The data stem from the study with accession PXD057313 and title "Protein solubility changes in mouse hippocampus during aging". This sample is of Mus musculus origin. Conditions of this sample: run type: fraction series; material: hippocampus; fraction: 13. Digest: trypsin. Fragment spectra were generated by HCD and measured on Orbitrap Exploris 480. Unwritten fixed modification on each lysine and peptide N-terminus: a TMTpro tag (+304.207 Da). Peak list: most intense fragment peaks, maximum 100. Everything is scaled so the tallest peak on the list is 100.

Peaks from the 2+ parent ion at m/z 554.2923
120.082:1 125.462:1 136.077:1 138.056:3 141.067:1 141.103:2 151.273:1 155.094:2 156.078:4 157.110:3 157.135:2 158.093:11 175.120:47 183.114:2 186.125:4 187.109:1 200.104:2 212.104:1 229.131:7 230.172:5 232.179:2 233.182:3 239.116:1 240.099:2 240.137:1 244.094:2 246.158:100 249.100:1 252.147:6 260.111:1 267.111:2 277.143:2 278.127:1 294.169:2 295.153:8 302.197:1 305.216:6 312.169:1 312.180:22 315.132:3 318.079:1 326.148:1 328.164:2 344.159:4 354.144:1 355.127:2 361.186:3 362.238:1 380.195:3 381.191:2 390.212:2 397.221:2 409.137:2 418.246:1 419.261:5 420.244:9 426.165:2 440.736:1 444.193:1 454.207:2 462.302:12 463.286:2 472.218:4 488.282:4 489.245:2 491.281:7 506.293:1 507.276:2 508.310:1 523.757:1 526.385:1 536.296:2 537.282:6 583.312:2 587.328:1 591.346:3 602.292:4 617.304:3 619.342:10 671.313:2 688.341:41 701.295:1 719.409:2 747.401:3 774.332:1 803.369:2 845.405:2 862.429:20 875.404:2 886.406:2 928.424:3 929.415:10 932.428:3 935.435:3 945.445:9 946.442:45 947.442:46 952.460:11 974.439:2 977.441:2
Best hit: DAQQDAR
Match confidence: 98%
Next best: -
Mods: only the fixed ones; Elemental formula: C38[13C]7H75N13[15N]2O17; Calculated monoisotopic mass: 1106.5641 Da; Explained intensity: 50%; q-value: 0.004
Ions assigned:
m/z 175.12: y_1
m/z 246.16: y_2
m/z 361.19: y_3
m/z 489.25: y_4
m/z 617.30: y_5
m/z 688.34: y_6
m/z 420.24: b_1
m/z 491.28: b_2
m/z 619.34: b_3
m/z 747.40: b_4
m/z 862.43: b_5
m/z 157.11: y_1-H2O
m/z 158.09: y_1-NH3
m/z 229.13: y_2-NH3
m/z 344.16: y_3-NH3
m/z 472.22: y_4-NH3
m/z 671.31: y_6-NH3
m/z 845.41: b_5-NH3
m/z 463.29: a_2
m/z 591.35: a_3
m/z 719.41: a_4
m/z 200.10: internal-AQ
m/z 244.09: internal-QD
m/z 315.13: internal-QDA
m/z 328.16: internal-AQQ
m/z 305.22: tag ion